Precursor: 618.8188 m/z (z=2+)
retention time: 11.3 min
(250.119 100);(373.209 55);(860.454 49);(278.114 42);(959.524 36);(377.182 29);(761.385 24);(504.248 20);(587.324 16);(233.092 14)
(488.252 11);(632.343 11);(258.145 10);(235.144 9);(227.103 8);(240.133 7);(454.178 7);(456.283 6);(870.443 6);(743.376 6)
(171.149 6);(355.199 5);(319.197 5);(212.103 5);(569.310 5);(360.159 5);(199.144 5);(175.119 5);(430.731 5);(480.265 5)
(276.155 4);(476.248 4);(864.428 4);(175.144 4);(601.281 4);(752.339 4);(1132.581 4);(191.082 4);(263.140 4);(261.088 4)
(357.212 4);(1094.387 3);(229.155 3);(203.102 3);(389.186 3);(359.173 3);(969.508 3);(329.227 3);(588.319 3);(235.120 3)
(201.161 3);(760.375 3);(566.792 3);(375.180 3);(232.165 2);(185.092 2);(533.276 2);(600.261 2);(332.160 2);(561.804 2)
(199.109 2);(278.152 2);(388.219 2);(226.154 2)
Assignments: 276.16 y(2)+, 373.21 y(3)+, 504.25 y(4)+, 632.34 y(5)+, 761.39 y(6)+, 860.45 y(7)+, 430.73 y(7)++, 959.52 y(8)+, 480.27 y(8)++, 278.11 b(2)+, 377.18 b(3)+, 476.25 b(4)+, 864.43 b(7)+, 258.15 y(2)-H2O+, 355.20 y(3)-H2O+, 743.38 y(6)-H2O+, 261.09 b(2)-NH3+, 359.17 b(3)-H2O+, 360.16 b(3)-NH3+, 250.12 a(2)+, 171.15 VV-CO internal, 199.11 PE-CO internal, 199.14 VV internal, 227.10 PE internal, 235.14 YV-CO internal, 263.14 YV internal, 357.21 VEK internal, 389.19 EKM internal, 456.28 VVEK internal, 488.25 VEKM internal
Peptide call: NYVVEKMPEK
Match confidence: 0.99
Formula: C55H89N13O17S
Precursor mass error: +0.8 ppm
Cleavages seen: 7 of 9
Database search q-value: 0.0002

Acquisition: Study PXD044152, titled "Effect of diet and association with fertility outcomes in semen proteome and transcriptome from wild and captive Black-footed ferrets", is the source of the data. organism=Mustela nigripes. Semen from wild and captive black-footed ferrets kept on different diets (wild prairie dog diet, control horsemeat diet, vitamin E supplemented diet, carcass diet) was profiled by proteomics and transcriptomics to explore links between diet, captivity and fertility. For proteomics, semen from animals of the same diet group was pooled because protein amounts were small. Conditions of this sample: material: semen (pooled by diet group); method: C18 nanoLC 60 min, Orbitrap Exploris 480, data-dependent acquisition. Proteolysis: trypsin.